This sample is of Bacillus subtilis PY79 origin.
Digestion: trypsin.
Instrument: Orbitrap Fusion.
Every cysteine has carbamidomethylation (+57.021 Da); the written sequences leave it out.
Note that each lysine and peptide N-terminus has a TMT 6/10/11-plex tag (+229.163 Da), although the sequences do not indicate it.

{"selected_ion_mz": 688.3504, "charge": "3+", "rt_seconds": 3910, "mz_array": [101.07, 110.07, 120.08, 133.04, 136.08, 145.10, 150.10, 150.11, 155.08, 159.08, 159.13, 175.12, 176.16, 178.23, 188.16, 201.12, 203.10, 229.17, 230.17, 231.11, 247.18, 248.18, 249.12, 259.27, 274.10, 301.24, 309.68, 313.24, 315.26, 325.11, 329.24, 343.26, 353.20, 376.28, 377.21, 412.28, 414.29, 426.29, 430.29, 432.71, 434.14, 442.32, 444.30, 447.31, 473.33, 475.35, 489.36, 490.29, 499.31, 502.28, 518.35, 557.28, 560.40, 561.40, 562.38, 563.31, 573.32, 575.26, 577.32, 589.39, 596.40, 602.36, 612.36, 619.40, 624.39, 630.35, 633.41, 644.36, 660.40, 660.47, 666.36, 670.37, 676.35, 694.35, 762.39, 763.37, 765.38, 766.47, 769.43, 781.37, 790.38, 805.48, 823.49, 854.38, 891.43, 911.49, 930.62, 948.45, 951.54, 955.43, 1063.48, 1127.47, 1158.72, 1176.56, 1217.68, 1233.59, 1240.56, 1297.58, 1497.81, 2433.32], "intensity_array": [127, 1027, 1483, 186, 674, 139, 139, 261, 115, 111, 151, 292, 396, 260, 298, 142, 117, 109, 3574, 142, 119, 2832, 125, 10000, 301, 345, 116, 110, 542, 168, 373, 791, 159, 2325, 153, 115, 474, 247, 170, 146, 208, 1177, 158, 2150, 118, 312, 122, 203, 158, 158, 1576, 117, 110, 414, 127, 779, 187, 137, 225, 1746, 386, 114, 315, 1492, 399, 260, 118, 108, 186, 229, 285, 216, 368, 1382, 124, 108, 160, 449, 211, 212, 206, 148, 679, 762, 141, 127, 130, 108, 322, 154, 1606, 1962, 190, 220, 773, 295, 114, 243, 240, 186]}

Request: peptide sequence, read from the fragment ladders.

Precursor record: m/z 688.3504 | charge 3+ | neutral mass 2062.029 Da.

y series | from C-terminus | start H2O + H+ (19.018):
y1 376.28: +357.26 = K(+229.16)
y2 447.31: +71.03 = A
y3 518.35: +71.04 = A
y4 619.40: +101.05 = T
y5 766.47: +147.07 = F
y6 823.49: +57.02 = G
Gap between the last y ion and the whole peptide (MH+): 1239.55 = a gap that this step does not resolve

The b-ion series, read from the N-terminus, with a start of 1.007 (one proton):
b1 329.24: +328.23 = V with the terminal +229.16
b3 563.31: +234.07 = maybe M(+15.99) + S; order not shown
b4 694.35: +131.04 = M
b5 854.38: +160.03 = C(+57.02)
b6 955.43: +101.05 = T
b8 1127.47: +172.04 = maybe D + G; order not shown
b9 1240.56: +113.09 = L/I
b10 1297.58: +57.02 = G

These steps get as far as V[gap 234.07]MCT[gap 172.04]LGFTAAK, leaving the gaps open. Any L could be I.

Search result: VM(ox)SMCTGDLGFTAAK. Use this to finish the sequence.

The gap of 234.07 is M(ox)S, calculated 234.067.
The gap of 172.04 is GD, calculated 172.048.
Total: 2062.030 Da calculated, 2062.029 Da from the precursor.

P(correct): 0.98
Assigned peaks: 376.28 = y1; 447.31 = y2; 518.35 = y3; 619.40 = y4; 766.47 = y5; 823.49 = y6; 329.24 = b1; 563.31 = b3; 694.35 = b4; 854.38 = b5; 955.43 = b6; 1127.47 = b8; 1240.56 = b9; 1297.58 = b10; 430.29 = y2-NH3; 805.48 = y6-H2O; 676.35 = y11-H2O^2; 412.28 = b2-CH4SO; 499.31 = b3-CH4SO; 630.35 = b4-CH4SO; 790.38 = b5-CH4SO; 891.43 = b6-CH4SO; 948.45 = b7-CH4SO; 1063.48 = b8-CH4SO; 1176.56 = b9-CH4SO; 1233.59 = b10-CH4SO; 301.24 = a1; 666.36 = a4; 274.10 = internal-TGD; 434.14 = internal-CTGD; 120.08 = immonium F; 133.04 = immonium C(cam); 230.17 = whole tag